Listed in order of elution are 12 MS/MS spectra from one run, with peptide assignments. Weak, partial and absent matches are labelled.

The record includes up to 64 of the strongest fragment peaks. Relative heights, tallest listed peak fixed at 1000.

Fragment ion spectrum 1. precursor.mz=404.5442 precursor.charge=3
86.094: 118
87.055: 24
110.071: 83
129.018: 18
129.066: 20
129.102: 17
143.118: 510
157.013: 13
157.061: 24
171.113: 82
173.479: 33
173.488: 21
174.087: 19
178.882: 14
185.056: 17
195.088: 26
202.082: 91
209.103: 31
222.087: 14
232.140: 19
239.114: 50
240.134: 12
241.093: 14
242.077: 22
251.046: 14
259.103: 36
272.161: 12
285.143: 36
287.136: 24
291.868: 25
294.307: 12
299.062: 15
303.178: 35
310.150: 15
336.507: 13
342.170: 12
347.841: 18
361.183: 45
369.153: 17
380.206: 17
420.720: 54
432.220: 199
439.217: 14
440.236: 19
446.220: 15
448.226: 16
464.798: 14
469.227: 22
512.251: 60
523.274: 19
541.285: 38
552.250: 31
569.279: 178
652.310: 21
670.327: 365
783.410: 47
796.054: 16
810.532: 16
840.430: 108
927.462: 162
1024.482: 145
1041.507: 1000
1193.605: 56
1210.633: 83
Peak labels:
361.183,y(3) +GRE
432.220,y(4) +A
569.279,y(5) +H
285.143,y(5) 2+
670.327,y(6) +T
783.410,y(7) +I
840.430,y(8) +G
420.720,y(8) 2+
927.462,y(9) +S
1041.507,y(10) +N
347.841,y(10) 3+
171.113,b(2) +GI
287.136,y(2)-NH3
552.250,y(5)-NH3
652.310,y(6)-H2O
1024.482,y(10)-NH3
512.251,y(10)-H2O 2+
446.220,b(10)-NH3 2+
143.118,a(2)
129.066,AG internal
174.087,NS-CO internal
202.082,NS internal
209.103,HA internal
239.114,TH internal
241.093,NSG-H2O internal
259.103,NSG internal
272.161,GIT internal
310.150,THA internal
87.055,immonium N
110.071,immonium H
Proposed sequence: GINSGITHAGRE [high]
Chemical formula: C49H82N18O18; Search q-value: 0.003; Precursor neutral mass: 1210.611 Da; Residues whose order the peaks leave open: G1-I2, G10-E12

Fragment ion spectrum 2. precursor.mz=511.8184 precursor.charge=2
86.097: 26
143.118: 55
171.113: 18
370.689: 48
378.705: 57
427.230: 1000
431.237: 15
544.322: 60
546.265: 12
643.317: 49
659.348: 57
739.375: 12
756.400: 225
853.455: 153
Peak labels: -
Proposed sequence: unassigned
Precursor neutral mass: 1021.622 Da

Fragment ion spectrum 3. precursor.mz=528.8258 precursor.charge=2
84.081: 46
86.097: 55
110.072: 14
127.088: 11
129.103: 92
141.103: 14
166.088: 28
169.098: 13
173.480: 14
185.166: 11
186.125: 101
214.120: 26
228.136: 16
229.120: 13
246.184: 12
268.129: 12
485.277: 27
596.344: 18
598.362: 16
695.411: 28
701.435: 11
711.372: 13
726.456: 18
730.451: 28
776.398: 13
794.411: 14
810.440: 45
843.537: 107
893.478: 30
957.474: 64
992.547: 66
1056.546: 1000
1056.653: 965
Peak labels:
246.184,y(2) +KV
730.451,y(6)
843.537,y(7) +L
214.120,b(2) +NV
186.125,a(2)
84.081,immonium K-NH3
86.097,immonium L/I
Proposed sequence: NVLEKNIKV [very low] / NVASLVINKV [very low]
Different peptides fit this precursor.
Precursor neutral mass: 1055.637 Da

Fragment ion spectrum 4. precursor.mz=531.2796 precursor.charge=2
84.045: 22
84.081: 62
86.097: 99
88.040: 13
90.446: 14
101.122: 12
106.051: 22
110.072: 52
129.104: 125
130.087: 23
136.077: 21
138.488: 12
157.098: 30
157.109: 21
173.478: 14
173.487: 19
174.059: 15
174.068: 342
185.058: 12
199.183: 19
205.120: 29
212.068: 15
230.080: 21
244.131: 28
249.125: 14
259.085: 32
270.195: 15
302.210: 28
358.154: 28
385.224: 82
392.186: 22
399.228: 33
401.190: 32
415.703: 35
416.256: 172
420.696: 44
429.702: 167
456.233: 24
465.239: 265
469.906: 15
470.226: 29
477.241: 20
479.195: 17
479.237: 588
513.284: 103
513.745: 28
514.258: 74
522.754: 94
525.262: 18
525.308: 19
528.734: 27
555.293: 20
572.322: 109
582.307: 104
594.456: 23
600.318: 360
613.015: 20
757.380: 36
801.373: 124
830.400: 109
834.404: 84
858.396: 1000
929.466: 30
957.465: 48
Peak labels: -
Proposed sequence: unknown
Precursor neutral mass: 1060.545 Da

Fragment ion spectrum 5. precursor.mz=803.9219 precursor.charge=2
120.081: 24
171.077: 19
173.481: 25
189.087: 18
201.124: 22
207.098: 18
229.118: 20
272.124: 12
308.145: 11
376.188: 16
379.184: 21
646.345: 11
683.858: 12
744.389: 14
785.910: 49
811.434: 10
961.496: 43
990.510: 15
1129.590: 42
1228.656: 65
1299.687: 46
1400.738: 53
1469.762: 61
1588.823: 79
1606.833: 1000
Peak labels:
207.098,y(2) +ST
308.145,y(3) +T
379.184,y(4) +A
646.345,y(7) +PAV
990.510,y(10) +EKS
229.118,b(2) +EV
376.188,b(3) +F
961.496,b(8)
1129.590,b(10) +PA
1228.656,b(11) +V
1299.687,b(12) +A
1400.738,b(13) +T
744.389,b(14) 2+ +S
189.087,y(2)-H2O
1469.762,b(14)-H2O
201.124,a(2)
1606.833,p
120.081,immonium F
Proposed sequence: EVFLQEKSPAVATST [high]
Chemical formula: C71H115N17O25; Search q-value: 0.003; Precursor neutral mass: 1605.829 Da; Residues whose order the peaks leave open: E1-V2, L4-Q5, E6-S8, P9-A10

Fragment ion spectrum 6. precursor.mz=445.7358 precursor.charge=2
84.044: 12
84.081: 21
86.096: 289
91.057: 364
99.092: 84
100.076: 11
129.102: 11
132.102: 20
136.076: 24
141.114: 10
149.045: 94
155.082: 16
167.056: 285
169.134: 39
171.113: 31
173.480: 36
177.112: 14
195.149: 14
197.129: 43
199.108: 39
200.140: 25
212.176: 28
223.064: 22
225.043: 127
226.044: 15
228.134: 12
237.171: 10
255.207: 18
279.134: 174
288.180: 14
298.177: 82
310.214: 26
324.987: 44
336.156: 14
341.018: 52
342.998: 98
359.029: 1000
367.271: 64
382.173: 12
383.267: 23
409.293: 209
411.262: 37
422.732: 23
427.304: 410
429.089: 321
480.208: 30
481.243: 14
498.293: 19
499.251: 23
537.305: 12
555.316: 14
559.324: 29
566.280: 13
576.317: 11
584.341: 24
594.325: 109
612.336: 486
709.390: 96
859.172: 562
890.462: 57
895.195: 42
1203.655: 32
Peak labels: -
Proposed sequence: not identified
Precursor neutral mass: 889.457 Da

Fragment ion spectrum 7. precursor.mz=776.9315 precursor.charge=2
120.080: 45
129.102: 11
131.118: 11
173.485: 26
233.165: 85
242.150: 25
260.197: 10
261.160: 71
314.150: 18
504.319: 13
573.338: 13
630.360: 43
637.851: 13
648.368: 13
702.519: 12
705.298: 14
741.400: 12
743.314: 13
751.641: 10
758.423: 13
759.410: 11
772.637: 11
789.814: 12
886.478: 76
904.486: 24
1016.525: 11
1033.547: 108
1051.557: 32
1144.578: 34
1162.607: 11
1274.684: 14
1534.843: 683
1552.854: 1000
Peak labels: -
Proposed sequence: not identified
Precursor neutral mass: 1551.848 Da

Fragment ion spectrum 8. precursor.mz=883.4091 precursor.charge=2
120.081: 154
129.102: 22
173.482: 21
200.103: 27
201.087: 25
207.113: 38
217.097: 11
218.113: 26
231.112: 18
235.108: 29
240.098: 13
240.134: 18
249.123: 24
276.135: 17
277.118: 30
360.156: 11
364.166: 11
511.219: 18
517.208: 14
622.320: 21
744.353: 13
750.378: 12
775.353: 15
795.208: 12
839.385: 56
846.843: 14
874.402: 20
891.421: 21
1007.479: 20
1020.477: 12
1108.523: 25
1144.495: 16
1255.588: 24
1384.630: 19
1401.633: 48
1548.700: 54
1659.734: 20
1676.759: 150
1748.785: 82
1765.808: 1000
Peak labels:
218.113,y(2) +QA
622.320,y(5) +KEF
750.378,y(6) +Q
1007.479,y(8) +EQ
1108.523,y(9) +T
1255.588,y(10) +F
1384.630,y(11) +E
235.108,b(2) +FS
511.219,b(4) +FE
1144.495,b(9)
1401.633,b(11) +KE
1548.700,b(12) +F
1676.759,b(13) +Q
200.103,y(2)-H2O
201.087,y(2)-NH3
217.097,b(2)-H2O
364.166,b(3)-H2O
1659.734,b(13)-NH3
207.113,a(2)
874.402,p-H2O 2+
1765.808,p
120.081,immonium F
Proposed sequence: FSFEFTEQQKEFQA [high]
Chemical formula: C82H112N18O26; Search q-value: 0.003; Precursor neutral mass: 1764.804 Da; Residues whose order the peaks leave open: F1-S2, E7-Q8, K10-E11

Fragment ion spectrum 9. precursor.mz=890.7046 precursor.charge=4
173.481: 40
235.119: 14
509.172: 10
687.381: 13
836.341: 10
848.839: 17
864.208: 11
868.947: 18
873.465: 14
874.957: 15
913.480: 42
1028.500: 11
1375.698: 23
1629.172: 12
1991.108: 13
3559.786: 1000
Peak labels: -
Proposed sequence: no reliable match
Precursor neutral mass: 3558.789 Da

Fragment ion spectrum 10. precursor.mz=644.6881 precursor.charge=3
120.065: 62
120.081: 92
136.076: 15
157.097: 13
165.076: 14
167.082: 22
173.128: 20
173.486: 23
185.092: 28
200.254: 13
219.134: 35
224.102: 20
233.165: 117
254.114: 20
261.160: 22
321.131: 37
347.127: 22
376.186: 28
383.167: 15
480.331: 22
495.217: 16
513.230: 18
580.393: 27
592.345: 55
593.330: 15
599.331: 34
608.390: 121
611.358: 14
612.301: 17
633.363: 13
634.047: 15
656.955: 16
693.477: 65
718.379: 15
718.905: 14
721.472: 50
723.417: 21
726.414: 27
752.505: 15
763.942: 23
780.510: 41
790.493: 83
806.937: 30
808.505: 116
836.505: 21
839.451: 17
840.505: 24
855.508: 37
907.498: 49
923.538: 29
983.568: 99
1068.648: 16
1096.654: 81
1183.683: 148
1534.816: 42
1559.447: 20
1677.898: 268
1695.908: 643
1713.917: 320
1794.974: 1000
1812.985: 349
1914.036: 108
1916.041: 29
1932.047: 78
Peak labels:
120.065,y(1) +T
219.134,y(2) +V
261.160,b(2) +FI
376.186,b(3) +D
855.508,b(7)
983.568,b(8) +Q
1096.654,b(9) +I
1183.683,b(10) +S
592.345,b(10) 2+
806.937,b(15) 2+
1713.917,b(16) +T
1812.985,b(17) +V
718.905,b(13)-H2O 2+
1695.908,b(16)-H2O
1794.974,b(17)-H2O
233.165,a(2)
1932.047,p
157.097,SP-CO internal
167.082,SP-H2O internal
185.092,SP internal
480.331,PRLL internal
608.390,PRLLQ internal
721.472,PRLLQI internal
120.081,immonium F
Proposed sequence: FIDPRLLQISPSSGTTVT [high]
Chemical formula: C86H142N22O28; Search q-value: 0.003; Precursor neutral mass: 1931.042 Da; Residues whose order the peaks leave open: F1-I2, P4-L7, P11-T15

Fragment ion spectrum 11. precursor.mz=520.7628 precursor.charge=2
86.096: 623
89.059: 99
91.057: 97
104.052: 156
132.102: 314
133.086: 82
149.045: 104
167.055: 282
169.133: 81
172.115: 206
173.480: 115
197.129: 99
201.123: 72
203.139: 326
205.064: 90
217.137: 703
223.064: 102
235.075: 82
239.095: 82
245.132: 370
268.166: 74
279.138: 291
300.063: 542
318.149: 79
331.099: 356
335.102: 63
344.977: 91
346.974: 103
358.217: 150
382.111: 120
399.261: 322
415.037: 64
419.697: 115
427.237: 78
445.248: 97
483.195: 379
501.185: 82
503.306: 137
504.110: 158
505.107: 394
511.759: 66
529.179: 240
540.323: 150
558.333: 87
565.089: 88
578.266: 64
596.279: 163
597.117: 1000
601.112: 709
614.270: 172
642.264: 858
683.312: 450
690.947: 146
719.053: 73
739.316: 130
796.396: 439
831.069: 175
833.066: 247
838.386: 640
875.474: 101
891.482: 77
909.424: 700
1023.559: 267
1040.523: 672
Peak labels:
132.102,y(1) +L
203.139,y(2) +A
683.312,y(6)
796.396,y(7) +I
245.132,b(2) +MI
358.217,b(3) +I
838.386,b(7)
909.424,b(8) +A
217.137,a(2)
511.759,p-H2O 2+
1040.523,p
86.096,immonium L/I
104.052,immonium M
Proposed sequence: MIIMDSFAL [low]
Precursor neutral mass: 1039.511 Da

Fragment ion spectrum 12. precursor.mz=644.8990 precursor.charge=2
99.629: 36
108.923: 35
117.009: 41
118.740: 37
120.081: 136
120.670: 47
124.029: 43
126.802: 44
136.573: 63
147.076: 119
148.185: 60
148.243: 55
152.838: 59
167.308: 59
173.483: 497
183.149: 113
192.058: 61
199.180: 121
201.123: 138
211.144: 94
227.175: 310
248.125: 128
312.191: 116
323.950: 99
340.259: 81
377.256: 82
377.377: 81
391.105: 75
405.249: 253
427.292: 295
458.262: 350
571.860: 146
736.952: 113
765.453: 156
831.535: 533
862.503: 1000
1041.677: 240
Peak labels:
147.076,y(2) +GA
248.125,y(3) +T
458.262,y(5) +PL
765.453,y(8) +PPL
862.503,y(9) +P
227.175,b(2) +LL
340.259,b(3) +L
427.292,b(4) +S
831.535,b(8)
1041.677,b(10) +PL
199.180,a(2)
183.149,PL-CO internal
201.123,LS internal
211.144,PL internal
312.191,PLT internal
405.249,PPPL internal
Proposed sequence: LLLSPPPLPLTGA [high]
Chemical formula: C62H105N13O16; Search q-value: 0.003; Precursor neutral mass: 1287.783 Da; Residues whose order the peaks leave open: P6-L8, P9-L10, G12-A13

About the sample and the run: The sample was taken from Homo sapiens. Sample conditions: run type: fraction series; strain: SK-N-MC expressing HLA-A*02:01; material: cells; health: Ewing sarcoma; treatment: untreated; extract: HLA class I peptides (bb7.2 immunoprecipitation); fraction: 7. Which protease was used? None; the peptides were measured undigested. MS used: Orbitrap Fusion.